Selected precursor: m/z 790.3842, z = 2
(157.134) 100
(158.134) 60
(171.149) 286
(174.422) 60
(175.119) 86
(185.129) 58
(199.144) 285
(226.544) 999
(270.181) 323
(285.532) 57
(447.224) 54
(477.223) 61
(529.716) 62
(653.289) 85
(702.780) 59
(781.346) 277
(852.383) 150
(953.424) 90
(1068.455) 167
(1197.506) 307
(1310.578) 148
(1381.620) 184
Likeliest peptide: VVAIEDTAGAGEYER
P(correct): 99%
Precursor error: +0.8 ppm; Intensity explained: 66%; Bonds covered: 9 of 14; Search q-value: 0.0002; Measured neutral mass: 1578.754 Da; Order not fixed by the main ion series: G9-A10, G11-E14
Matched peaks: y1 = 175.119, y5 = 653.289, y7 = 781.346, y8 = 852.383, y9 = 953.424, y9(2+) = 477.223, y10 = 1068.455, y11 = 1197.506, y12 = 1310.578, y13 = 1381.620, b2 = 199.144, b3 = 270.181, a2 = 171.149, int AI-CO = 157.134, int AI = 185.129

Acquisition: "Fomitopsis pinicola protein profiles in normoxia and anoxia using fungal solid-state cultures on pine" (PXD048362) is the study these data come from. Taxonomy: Fomitopsis pinicola. Enzyme: trypsin. MS used: Orbitrap Exploris 480.